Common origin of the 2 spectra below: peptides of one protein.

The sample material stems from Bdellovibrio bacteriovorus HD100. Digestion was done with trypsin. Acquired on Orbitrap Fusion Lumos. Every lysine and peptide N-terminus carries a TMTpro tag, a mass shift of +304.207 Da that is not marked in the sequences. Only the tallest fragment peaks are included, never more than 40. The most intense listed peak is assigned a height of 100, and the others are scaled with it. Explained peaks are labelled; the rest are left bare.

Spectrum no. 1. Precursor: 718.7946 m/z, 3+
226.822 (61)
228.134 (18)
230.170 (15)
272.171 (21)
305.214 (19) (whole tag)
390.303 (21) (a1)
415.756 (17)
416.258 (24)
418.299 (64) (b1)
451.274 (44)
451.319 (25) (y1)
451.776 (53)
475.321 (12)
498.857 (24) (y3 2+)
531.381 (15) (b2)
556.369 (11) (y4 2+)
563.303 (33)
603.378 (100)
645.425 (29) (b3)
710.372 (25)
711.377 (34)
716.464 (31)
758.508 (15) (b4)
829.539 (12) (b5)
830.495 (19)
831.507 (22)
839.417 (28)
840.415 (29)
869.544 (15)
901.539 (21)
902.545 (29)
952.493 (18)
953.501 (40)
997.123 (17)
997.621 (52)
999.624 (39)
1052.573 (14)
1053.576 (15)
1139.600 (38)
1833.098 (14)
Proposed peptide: ILNIAVDDLKK
Confidence in the match: secure, 99%

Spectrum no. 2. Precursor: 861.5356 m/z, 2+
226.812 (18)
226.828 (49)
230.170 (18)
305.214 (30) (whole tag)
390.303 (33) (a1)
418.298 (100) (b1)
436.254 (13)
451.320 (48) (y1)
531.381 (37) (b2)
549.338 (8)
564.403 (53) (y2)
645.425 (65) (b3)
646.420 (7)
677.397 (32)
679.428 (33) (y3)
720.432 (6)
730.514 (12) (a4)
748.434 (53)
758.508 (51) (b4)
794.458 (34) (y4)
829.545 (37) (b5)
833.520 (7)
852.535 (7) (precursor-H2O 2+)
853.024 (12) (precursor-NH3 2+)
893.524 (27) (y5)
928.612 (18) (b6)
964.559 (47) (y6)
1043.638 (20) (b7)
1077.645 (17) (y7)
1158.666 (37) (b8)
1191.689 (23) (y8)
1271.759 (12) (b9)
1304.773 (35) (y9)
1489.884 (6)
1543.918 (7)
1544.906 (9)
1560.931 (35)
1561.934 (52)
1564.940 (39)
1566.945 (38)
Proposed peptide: ILNIAVDDLK
Confidence in the match: secure, 99%

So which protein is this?
Soluble lytic murein transglycosylase (Bd1285, Q6MNH0).

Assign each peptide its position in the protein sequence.
ILNIAVDDLK (520-529), ILNIAVDDLKK (520-530).

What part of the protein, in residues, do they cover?
covered=11; length=747 residues; coverage=1%